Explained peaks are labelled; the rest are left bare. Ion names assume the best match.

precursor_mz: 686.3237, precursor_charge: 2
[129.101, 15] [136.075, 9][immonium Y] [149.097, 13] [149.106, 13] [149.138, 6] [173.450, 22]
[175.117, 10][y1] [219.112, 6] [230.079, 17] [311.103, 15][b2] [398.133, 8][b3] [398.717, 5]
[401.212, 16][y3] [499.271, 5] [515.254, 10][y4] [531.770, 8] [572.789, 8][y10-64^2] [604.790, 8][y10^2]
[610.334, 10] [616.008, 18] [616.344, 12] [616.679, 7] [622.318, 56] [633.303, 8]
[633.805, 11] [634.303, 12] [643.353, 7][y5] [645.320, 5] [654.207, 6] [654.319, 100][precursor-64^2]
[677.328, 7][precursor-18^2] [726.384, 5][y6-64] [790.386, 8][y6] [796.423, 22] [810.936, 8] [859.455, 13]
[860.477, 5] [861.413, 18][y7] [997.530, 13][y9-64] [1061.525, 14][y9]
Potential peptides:
  YM[Oxidation]SLAM[Oxidation]KNPER, probability 99%
Mods: oxidation on M2 and oxidation on M6
Elemental formula: C57H94N16O19S2
Calculated monoisotopic mass: 1370.6323 Da
Mass error: +0.4 ppm
Share of listed intensity explained: 46%
Measured neutral mass: 1370.633 Da
Order not fixed by the main ion series: P9-E10

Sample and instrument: Sample conditions: material: cell lysate; treatment: vehicle (DMSO); time: 4 h. Protein digestion was performed with trypsin. Which instrument? Orbitrap Fusion.